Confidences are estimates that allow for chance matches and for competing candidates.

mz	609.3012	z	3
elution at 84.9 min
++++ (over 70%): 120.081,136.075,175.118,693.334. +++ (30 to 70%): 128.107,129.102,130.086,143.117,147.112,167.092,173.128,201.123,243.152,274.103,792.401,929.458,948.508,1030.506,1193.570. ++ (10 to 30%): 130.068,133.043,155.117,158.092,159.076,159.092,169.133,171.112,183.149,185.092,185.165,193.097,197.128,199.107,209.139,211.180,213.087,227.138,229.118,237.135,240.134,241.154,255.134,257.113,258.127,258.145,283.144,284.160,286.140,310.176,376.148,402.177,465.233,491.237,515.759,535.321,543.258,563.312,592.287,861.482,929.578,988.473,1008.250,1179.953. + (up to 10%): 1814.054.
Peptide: VTGDLFYTHVTTMGQR (99%)
Modified residues: none
Monoisotopic mass: 1824.8829 Da
Bond coverage: 10 of 15
Species: Homo sapiens
Residues the ladder does not order: V1-T2, D4-F6, M13-Q15
Peak annotations:
175.118 → y1
491.237 → y4
592.287 → y5
693.334 → y6
792.401 → y7
929.458 → y8
465.233 → y8^2
1030.506 → y9
515.759 → y9^2
1193.570 → y10
201.123 → b2
258.145 → b3
158.092 → y1-17
240.134 → b3-18
173.128 → a2
159.076 → internal TG
209.139 → internal HV-28
229.118 → internal DL
237.135 → internal HV
274.103 → internal TGD
286.140 → internal GDL
402.177 → internal YTH
120.081 → imm. F
136.075 → imm. Y

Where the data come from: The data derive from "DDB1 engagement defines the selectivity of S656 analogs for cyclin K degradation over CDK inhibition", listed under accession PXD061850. The sample was obtained from Homo sapiens. Protease used: trypsin. The fragmentation method was HCD, and the measurements were made on Q Exactive HF.